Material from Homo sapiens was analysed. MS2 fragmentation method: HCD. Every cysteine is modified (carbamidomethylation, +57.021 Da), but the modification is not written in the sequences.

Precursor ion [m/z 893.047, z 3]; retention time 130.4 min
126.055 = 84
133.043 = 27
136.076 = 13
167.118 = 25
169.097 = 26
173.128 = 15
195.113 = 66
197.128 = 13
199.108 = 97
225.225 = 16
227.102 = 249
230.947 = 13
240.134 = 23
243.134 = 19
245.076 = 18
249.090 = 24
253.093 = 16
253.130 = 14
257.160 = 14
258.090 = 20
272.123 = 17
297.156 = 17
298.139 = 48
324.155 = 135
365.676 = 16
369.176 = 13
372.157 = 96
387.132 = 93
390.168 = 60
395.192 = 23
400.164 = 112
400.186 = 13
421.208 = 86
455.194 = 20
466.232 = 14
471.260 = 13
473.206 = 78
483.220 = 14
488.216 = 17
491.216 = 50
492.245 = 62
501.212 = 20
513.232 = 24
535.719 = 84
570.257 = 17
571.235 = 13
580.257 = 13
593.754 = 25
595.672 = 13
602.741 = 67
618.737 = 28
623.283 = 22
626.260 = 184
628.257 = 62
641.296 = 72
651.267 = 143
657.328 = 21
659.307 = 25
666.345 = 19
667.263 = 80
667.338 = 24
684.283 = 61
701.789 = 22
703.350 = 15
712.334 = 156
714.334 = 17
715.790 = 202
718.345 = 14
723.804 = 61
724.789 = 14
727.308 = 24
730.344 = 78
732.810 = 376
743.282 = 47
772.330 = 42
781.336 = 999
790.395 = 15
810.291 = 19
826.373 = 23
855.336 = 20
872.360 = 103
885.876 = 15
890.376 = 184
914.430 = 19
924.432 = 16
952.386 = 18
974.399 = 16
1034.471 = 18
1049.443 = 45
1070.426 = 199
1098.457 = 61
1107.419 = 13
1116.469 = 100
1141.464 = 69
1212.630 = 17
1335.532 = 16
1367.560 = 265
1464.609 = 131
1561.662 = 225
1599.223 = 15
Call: ELM[Oxidation]TPAACPEPPPEAPTEDDHDEL
Posterior probability: 0.99
PTMs: oxidation on M3
Backbone bonds with an ion: 14 of 23
Source protein: Glucosidase 2 subunit beta (PRKCSH, P14314)
Protein positions: 505-528
Species: Homo sapiens
Residues the ladder does not order: E1-L2, P5-A6, P9-E10, P13-E14, P16-E18, H21-L24
Explained peaks: 133.043 C(cam) immonium, 167.118 internal-PP-CO, 169.097 internal-PA, 195.113 internal-PP, 199.108 internal-TP, 227.102 internal-PE, 240.134 internal-PAA, 243.134 b2, 245.076 internal-ED, 249.090 internal-M[Oxidation]T, 253.093 internal-DH, 258.090 internal-CP, 298.139 internal-PEA, 324.155 internal-PEP, 372.157 b3-H2O, 387.132 internal-CPE, 390.168 b3, 395.192 internal-PPEA, 400.164 internal-PAAC, 421.208 internal-PEPP, 473.206 b4-H2O, 491.216 b4, 492.245 internal-PPPEA, 513.232 y4, 535.719 y9++, 570.257 b5-H2O, 571.235 y10++, 626.260 internal-PAACPE, 628.257 y5, 641.296 b6-H2O, 659.307 b6, 666.345 b7-CH4SO, 684.283 y12++, 712.334 b7-H2O, 723.804 y13-H2O++, 730.344 b7, 732.810 y13++, 743.282 y6, 772.330 y14-H2O++, 781.336 y14++, 826.373 b8-CH4SO, 872.360 b8-H2O, 890.376 b8, 974.399 y17++, 1070.426 y9, 1098.457 b10-H2O, 1116.469 b10, 1141.464 y10, 1367.560 y12, 1464.609 y13, 1561.662 y14